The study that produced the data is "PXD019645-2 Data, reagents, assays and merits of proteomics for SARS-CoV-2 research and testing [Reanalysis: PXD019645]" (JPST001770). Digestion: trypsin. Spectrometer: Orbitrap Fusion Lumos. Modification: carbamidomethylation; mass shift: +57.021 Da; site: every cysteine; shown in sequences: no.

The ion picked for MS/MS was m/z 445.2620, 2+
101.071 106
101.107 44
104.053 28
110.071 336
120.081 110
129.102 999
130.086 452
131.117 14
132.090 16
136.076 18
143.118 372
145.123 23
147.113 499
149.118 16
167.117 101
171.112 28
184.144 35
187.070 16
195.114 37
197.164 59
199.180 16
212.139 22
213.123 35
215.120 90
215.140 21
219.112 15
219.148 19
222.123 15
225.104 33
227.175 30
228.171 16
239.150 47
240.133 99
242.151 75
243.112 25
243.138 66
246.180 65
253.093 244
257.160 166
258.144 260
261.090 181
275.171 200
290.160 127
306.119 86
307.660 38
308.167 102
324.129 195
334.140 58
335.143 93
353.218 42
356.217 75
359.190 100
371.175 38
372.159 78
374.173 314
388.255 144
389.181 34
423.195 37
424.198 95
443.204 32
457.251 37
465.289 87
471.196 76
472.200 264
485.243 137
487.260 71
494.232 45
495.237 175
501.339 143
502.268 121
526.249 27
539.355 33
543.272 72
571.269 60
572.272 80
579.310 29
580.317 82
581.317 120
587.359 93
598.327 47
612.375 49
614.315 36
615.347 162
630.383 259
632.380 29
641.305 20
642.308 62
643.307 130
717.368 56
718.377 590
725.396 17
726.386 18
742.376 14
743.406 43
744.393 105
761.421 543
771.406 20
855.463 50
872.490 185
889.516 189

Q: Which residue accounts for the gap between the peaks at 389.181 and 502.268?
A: Gap: 113.087 | Match: leucine or isoleucine (L/I) | Residue mass: 113.084

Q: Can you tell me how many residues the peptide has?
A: Its length is 7 residues.

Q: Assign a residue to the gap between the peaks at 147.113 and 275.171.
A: Observed difference: 128.058. Matching residue: glutamine (Q). Residue mass: 128.059.

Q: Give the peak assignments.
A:
147.113	y1
275.171	y2
388.255	y3
501.339	y4
630.383	y5
761.421	y6
389.181	b3
502.268	b4
615.347	b5
743.406	b6
129.102	y1-H2O
130.086	y1-NH3
257.160	y2-H2O
258.144	y2-NH3
612.375	y5-H2O
744.393	y6-NH3
371.175	b3-H2O
372.159	b3-NH3
485.243	b4-NH3
598.327	b5-NH3
725.396	b6-H2O
726.386	b6-NH3
101.107	a1
587.359	a5
889.516	parent
356.217	int(ELL)
374.173	int(MEL)
487.260	int(MELL)
101.071	immonium Q
104.053	immonium M

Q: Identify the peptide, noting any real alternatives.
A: KMELLQK (0.99)

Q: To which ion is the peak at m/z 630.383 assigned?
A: What appears at m/z 630.383 is y5, namely the last 5 residues (ELLQK), charge 1+.

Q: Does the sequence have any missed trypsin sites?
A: 1 missed: after K1.